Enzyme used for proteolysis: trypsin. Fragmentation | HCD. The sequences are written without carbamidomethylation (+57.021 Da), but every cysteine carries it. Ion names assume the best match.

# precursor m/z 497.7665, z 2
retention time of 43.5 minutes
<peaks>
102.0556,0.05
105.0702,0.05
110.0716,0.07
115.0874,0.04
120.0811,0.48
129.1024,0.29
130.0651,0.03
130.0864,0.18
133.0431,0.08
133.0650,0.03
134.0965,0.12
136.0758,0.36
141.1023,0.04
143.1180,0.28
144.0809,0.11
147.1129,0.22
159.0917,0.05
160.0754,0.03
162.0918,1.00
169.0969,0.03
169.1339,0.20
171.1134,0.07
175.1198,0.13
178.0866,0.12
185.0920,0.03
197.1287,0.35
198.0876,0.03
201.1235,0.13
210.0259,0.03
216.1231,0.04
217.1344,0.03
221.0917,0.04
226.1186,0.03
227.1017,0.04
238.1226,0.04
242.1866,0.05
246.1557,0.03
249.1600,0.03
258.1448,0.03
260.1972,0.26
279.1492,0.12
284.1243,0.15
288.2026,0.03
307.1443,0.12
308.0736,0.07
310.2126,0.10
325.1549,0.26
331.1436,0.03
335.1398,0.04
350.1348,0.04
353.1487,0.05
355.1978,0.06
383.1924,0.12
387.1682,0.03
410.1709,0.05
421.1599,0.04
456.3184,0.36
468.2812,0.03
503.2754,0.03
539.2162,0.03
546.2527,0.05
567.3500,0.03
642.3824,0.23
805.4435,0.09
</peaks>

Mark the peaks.
a1 = 162.0918; Imm-F = 120.0811; y4 = 456.3184; Imm-Y = 136.0758; PV internal = 197.1287; y1-H2O = 129.1024; y2 = 260.1972; a2 = 325.1549; y6 = 642.3824; y1 = 147.1129; PV-CO internal = 169.1339; y1-NH3 = 130.0864; GEP internal = 284.1243; GEPV internal = 383.1924; PVI internal = 310.2126; y7 = 805.4435; b3 = 410.1709; Imm-E = 102.0556; y2-H2O = 242.1866; b2 = 353.1487; b2-H2O = 335.1398; YG internal = 221.0917; YGE internal = 350.1348; EP internal = 227.1017; b4 = 539.2162; y5-H2O = 567.3500

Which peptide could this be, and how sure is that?
(+42.01)-FYGEPVIK
ID confidence: near certain

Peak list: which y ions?
y1, y2, y4, y6 and y7.

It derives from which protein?
Saccharopine dehydrogenase-like oxidoreductase (SCCPDH, Q8NBX0), residues 104 to 111.

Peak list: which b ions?
b2, b3 and b4.

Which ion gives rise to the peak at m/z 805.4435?
Ion y7 is the peak at m/z 805.4435: the last 7 residues (YGEPVIK), charge 1+.